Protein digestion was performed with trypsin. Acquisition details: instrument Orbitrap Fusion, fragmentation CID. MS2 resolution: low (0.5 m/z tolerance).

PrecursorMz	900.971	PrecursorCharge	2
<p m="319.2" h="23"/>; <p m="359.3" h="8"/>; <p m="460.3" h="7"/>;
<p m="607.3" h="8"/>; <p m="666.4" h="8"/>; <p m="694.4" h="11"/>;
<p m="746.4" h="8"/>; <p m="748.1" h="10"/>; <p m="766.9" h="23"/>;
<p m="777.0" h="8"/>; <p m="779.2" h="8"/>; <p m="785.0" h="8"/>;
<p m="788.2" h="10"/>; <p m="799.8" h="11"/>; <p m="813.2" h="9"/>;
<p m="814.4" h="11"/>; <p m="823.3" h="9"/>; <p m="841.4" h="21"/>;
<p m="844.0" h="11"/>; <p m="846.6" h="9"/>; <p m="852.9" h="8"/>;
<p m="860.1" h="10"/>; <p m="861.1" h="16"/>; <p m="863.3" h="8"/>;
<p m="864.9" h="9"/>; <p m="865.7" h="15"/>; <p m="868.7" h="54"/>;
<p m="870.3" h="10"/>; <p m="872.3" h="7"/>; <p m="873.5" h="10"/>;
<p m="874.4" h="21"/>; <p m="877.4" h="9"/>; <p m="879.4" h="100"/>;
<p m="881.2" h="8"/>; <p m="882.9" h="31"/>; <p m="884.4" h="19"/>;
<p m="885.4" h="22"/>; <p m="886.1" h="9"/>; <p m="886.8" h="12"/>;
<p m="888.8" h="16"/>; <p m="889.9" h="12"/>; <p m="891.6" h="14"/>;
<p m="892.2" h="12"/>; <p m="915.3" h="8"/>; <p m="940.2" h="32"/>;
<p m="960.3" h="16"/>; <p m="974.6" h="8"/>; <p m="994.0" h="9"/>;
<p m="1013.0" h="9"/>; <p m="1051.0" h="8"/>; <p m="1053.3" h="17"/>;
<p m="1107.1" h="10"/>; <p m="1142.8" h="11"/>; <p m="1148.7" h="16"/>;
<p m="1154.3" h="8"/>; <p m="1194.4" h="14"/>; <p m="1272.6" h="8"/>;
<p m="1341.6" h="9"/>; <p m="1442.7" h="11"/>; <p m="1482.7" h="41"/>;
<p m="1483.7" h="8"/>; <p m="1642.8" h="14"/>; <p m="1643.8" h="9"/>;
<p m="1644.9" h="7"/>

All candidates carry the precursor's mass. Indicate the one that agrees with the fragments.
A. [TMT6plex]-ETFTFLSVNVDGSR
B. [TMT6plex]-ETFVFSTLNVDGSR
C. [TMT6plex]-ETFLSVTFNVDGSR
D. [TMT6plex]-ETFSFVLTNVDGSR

D, sequence [TMT6plex]-ETFSFVLTNVDGSR.

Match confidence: 99%
Annotated peaks:
b11	1482.7
b6	940.2
y3	319.2
b5	841.4
b7	1053.3
y8	861.1
y9	960.3
y11	1194.4
precursor-H2O(2+)	891.6
y13	1442.7
y7	748.1
y12	1341.6
b5-H2O	823.3
a5	813.2
b3	607.3
b8	1154.3
b11 isotope	1483.7
b2	460.3